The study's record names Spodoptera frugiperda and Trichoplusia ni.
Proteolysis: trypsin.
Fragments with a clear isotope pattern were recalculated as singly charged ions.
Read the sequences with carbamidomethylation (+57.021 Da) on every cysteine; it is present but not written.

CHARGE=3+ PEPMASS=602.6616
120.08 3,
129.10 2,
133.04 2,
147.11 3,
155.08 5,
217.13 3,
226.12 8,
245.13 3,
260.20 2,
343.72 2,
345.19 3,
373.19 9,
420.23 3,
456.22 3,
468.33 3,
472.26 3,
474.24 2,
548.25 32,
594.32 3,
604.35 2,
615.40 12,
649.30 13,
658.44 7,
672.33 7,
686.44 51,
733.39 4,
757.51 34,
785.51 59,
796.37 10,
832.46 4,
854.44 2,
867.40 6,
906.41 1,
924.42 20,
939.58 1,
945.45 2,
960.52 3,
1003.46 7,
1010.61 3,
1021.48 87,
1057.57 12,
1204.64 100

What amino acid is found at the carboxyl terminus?
K = lysine.

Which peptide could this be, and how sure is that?
RVVLFAVPGAFTPGCSK
Posterior probability: 99%

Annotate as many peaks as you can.
b2-NH3^2+ 120.08
y1-H2O 129.10
imm C(cam) 133.04
y1 147.11
internal-PG 155.08
internal-PGA 226.12
b6^2+ 343.72
internal-PGAF 373.19
b4 468.33
internal-PGAFT 474.24
y5 548.25
b5 615.40
y6 649.30
a6 658.44
b6 686.44
a7 757.51
b7 785.51
y7 796.37
y8 867.40
y9-H2O 906.41
y9 924.42
b9 939.58
y10-H2O 1003.46
b10 1010.61
y10 1021.48